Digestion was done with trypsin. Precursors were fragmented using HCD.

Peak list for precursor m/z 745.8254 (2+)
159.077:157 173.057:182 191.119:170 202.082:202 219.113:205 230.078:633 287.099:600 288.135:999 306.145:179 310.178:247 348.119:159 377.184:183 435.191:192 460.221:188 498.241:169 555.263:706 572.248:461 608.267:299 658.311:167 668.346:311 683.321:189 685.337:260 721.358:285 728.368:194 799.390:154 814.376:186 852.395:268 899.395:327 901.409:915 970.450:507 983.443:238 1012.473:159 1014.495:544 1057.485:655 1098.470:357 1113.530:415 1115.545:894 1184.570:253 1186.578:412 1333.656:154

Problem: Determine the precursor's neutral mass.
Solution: It comes to 1489.636 Da, via (m/z − 1.00728) × 2.

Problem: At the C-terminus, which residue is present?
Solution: Lysine [K].

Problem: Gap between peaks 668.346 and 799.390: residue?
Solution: The gap equals 131.044 and corresponds to methionine (M), which has a residue mass of 131.040.

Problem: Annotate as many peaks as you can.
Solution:
310.178: y2 +YK
498.241: y4 +GM
555.263: y5 +G
668.346: y6 +I
799.390: y7 +M
970.450: y9 +GN
1057.485: y10 +S
173.057: b2 +DG
287.099: b3 +N

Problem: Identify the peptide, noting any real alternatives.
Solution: DGNFSGNMIGGMYK, 0.99
Probable second peptide in the scan: DNYDMMINSMEK/2 at m/z 745.80, with b2 230.078, y6 721.358, y7 852.395, y8 983.443, y9 1098.470